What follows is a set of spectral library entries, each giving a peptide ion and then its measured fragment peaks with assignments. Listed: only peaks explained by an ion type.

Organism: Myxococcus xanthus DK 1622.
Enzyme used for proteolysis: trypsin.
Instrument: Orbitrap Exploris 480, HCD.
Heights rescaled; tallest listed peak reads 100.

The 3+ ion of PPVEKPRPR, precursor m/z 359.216
276.166	11	b5++
326.866	22	y8+++
391.735	6	y6++
441.269	14	y7++
481.282	9	y8-NH3++
489.796	100	y8++
525.324	4	y4
782.466	3	y6
Posterior probability: 0.90